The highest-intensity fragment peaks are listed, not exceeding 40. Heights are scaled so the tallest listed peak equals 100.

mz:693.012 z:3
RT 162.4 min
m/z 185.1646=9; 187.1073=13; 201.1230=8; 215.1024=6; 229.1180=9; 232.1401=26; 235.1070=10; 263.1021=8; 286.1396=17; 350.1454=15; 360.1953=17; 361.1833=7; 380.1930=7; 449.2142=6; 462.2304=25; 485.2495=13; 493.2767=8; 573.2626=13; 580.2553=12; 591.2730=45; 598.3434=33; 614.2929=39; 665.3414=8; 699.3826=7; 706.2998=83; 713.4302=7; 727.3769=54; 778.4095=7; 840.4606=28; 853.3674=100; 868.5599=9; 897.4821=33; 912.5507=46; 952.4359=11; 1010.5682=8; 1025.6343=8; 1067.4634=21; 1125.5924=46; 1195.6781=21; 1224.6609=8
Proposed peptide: AYIHELIGLDVFDETEGR (almost certain)
Modifications: none
Chemical formula: C93H141N23O31
Theoretical neutral mass: 2076.0164 Da
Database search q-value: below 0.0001
Neutral mass: 2076.014 Da
Residues the ladder does not order: A1-Y2, I3-H4, G17-R18
Fragment assignments: int(DV-CO) 187.1073; int(LD-CO) 201.1230; int(DV) 215.1024; int(LD) 229.1180; y2 232.1401; b2 235.1070; int(FD) 263.1021; int(GLD) 286.1396; y3 361.1833; int(IHE) 380.1930; y4 462.2304; b4 485.2495; int(IHEL) 493.2767; y5-H2O 573.2626; y5 591.2730; b5 614.2929; a6 699.3826; y6 706.2998; b6 727.3769; b7 840.4606; y7 853.3674; b8 897.4821; y8 952.4359; b9 1010.5682; y9 1067.4634; b10 1125.5924; b11 1224.6609

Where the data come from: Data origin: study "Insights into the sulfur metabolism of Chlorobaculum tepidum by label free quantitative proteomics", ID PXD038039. This one is from Chlorobaculum tepidum TLS. The sample: material: whole cell lysate; time: 20 hours post incubation. Enzyme: trypsin. Peptides were fragmented with HCD.